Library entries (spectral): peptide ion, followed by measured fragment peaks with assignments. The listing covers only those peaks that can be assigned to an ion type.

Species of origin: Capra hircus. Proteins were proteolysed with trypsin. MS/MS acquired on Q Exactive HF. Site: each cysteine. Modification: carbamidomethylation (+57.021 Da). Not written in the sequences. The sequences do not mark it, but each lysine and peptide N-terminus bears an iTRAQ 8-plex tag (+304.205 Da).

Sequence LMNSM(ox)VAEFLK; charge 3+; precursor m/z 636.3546
104.05 155 imm(M)
201.09 135 internal-AE
305.21 366 cleaved tag
390.30 177 a(1)
418.29 728 b(1)
451.31 999 y(1)
549.33 304 b(2)
564.39 320 y(2)
663.38 286 b(3)
711.47 184 y(3)
732.39 369 b(4)-H2O
750.41 372 b(4)
897.44 366 b(5)
How sure: 0.99

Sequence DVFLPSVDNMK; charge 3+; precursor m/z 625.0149
104.05 71 imm(M)
157.10 190 internal-PS-CO
167.08 254 internal-PS-H2O
185.09 221 internal-PS
187.11 47 internal-SV
211.14 27 internal-LP
230.08 37 internal-DN
266.15 57 internal-PSV-H2O
284.16 33 internal-PSV
305.21 85 cleaved tag
399.19 161 internal-PSVD
420.24 959 b(1)
451.31 445 y(1)
491.31 139 a(2)
519.30 730 b(2)
582.36 130 y(2)
638.38 239 a(3)
666.37 999 b(3)
696.40 108 y(3)
779.46 345 b(4)
794.39 49 y(4)-NH3
811.42 113 y(4)
945.53 68 b(6)-H2O
980.50 27 y(6)-NH3
997.51 38 y(6)
1094.57 36 y(7)
How sure: 0.99

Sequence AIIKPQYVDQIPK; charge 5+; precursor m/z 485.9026
101.07 256 imm(Q)
136.08 632 imm(Y)
198.12 115 internal-PQ-CO
226.12 551 internal-PQ
274.69 634 y(2)++
376.25 831 b(1)
451.31 592 y(1)
489.33 630 b(2)
517.86 940 b(4)++
530.36 107 y(2)-H2O
548.37 999 y(2)
602.41 83 b(3)
603.28 137 internal-PQYVD
630.42 275 b(6)++
How sure: 0.99

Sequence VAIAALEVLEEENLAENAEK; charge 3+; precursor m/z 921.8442
102.06 214 imm(E)
157.13 34 internal-AI-CO
185.13 65 internal-AI
185.17 60 internal-VL-CO
200.14 55 internal-NL-CO
201.09 39 internal-AE
211.11 31 internal-EV-H2O
213.16 61 internal-VL
228.13 51 internal-NL
229.12 39 internal-EV
231.10 37 internal-EE-CO
243.13 295 internal-LE
244.09 78 internal-EN
259.09 197 internal-EE
297.12 30 internal-AEN-H2O
305.21 162 cleaved tag
314.17 62 internal-ALE
315.13 61 internal-AEN
357.17 38 internal-ENL
372.18 82 internal-LEE
376.28 48 a(1)
385.21 52 internal-AALE
404.28 389 b(1)
451.31 484 y(1)
475.32 385 b(2)
486.22 33 internal-EENL
560.40 58 a(3)
562.35 57 y(2)-H2O
580.36 200 y(2)
588.40 389 b(3)
651.40 160 y(3)
659.44 505 b(4)
730.47 920 b(5)
748.42 33 y(4)-NH3
765.44 168 y(4)
843.56 428 b(6)
876.47 35 y(5)-H2O
894.48 193 y(5)
944.61 50 a(7)
948.49 35 y(6)-NH3
965.52 276 y(6)
972.60 999 b(7)
1071.67 503 b(8)
1078.60 45 y(7)
1184.75 83 b(9)
1192.65 32 y(8)
How sure: 0.99

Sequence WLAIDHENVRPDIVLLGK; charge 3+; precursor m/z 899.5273
110.07 400 imm(H)
159.09 213 imm(W)
326.17 80 internal-PDI
381.15 80 internal-HEN
451.31 346 y(1)
463.29 501 a(1)
491.29 999 b(1)
508.34 442 y(2)
576.39 78 a(2)
604.37 442 b(2)
621.42 173 y(3)
642.34 130 b(8)++
675.41 398 b(3)
734.50 144 y(4)
761.40 87 b(10)-NH3++
788.49 126 b(4)
875.97 152 b(12)++
897.53 341 y(13)++
903.52 376 b(5)
946.67 134 y(6)
955.04 89 y(14)++
1038.59 103 b(15)++
1047.11 75 y(16)++
1158.75 129 y(8)
1169.64 97 b(7)
How sure: 0.99